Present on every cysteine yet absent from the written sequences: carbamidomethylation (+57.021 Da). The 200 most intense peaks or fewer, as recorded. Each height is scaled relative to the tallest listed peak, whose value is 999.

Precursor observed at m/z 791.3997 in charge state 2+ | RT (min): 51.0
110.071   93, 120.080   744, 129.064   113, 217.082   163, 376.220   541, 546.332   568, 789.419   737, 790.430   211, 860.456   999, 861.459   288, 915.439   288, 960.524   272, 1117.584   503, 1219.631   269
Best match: TDFTGTVAGWGLTQK
Match confidence: 0.90
Chemical formula: C71H108N18O23
Share of listed intensity explained: 80%
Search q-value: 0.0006
Taxon: Mus musculus
Neutral mass: 1580.785 Da
Stretches of unproven order: T1-D2, F3-T4, G5-V7, G9-W10, G11-L12, T13-K15
Annotated peaks:
120.080	imm. F
129.064	AG internal
217.082	b2
376.220	y3
546.332	y5
789.419	y7
860.456	y8
861.459	y8 13C
1117.584	y11

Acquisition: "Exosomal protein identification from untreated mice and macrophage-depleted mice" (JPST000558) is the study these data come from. Source organism: Mus musculus. Digestion of the proteins employed trypsin. Instrument: Q Exactive.